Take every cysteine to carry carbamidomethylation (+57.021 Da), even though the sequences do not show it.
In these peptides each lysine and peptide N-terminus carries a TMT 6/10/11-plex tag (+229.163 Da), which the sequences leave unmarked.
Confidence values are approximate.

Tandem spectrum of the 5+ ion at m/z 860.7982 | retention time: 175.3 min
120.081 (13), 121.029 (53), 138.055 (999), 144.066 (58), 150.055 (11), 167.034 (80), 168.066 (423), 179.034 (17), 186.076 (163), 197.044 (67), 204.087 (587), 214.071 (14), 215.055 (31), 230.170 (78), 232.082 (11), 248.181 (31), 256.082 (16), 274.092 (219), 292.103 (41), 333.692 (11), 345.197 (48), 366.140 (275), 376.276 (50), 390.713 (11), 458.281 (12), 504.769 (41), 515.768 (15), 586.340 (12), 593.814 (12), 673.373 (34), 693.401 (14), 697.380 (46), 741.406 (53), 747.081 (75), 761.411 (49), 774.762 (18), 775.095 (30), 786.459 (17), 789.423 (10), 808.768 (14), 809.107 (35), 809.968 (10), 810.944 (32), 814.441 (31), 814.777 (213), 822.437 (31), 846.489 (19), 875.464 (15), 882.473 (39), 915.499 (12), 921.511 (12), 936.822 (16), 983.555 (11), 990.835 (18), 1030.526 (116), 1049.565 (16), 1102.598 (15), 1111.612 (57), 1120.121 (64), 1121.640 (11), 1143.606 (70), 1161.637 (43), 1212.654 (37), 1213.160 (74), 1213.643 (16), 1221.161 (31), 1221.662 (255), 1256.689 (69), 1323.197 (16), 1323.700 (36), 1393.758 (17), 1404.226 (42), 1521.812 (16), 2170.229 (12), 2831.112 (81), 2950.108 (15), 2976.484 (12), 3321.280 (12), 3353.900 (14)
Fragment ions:
HexNAc fragment oxonium 138.055
HexNAc fragment oxonium 144.066
HexNAc-2H2O oxonium 168.066
HexNAc-H2O oxonium 186.076
HexNAc oxonium 204.087
tag ion 230.170
b1 345.197
HexHexNAc oxonium 366.140
y1 376.276
b2 458.281
b3 586.340
b4 673.373
b10^2 697.380
Y0^3 747.081
b11^2 761.411
b5 786.459
b12^2 810.944
Y1^3 814.777
y5 846.489
b13^2 875.464
y13-H2O^2 882.473
b6 915.499
y6 983.555
b7 1030.526
Y0^2 1120.121
b8 1143.606
Y1^2 1221.662
b9 1256.689
Y2^2 1323.197
Y2^2 M+1 1323.700
b10 1393.758
Y3^2 1404.226
b11 1521.812
ID: DLQSLEDILHQVENK with an N-glycan of about 2061 Da, composition not settled
Certainty: probable, 90%
Precursor neutral mass: 4298.955 Da

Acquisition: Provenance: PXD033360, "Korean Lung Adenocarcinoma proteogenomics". The sample was obtained from Homo sapiens. Conditions of this sample: material: lung tissue; clinical group: never-smoker lung adenocarcinoma without EGFR or ALK alteration; extract: tryptic peptides, high-pH reversed-phase fraction, global proteome; fraction: 12. Proteolysis was carried out with trypsin. Acquisition details: instrument Q Exactive, fragmentation HCD.